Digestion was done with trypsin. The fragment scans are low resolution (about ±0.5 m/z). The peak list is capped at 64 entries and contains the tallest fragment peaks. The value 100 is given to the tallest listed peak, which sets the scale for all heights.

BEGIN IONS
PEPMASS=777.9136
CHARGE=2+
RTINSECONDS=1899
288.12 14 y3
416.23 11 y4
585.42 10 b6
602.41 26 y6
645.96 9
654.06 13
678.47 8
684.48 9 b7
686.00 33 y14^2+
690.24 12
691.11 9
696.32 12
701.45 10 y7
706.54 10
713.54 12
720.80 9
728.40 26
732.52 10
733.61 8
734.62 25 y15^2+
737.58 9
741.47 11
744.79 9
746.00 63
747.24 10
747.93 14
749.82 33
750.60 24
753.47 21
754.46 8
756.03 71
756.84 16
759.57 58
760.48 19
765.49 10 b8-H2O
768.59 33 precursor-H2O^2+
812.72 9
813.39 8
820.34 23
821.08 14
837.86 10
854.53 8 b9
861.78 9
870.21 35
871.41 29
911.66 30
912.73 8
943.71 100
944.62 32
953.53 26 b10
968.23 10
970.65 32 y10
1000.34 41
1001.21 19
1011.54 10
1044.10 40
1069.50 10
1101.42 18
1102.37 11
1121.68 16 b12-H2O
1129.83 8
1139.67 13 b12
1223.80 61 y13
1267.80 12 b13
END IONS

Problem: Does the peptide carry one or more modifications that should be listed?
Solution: Yes. What should be reported: oxidation on M3.

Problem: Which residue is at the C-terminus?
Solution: Aspartate, symbol D.

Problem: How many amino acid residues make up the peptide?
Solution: Length: 16 residues.

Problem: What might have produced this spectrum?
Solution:
- SPM[+15.9949]PGVVVAVSVKPGD (prob. 98%)

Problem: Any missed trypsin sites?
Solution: No site was missed.

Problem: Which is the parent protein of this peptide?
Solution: Propionyl-CoA carboxylase alpha chain, mitochondrial (PCCA, P05165), residues 664 to 679.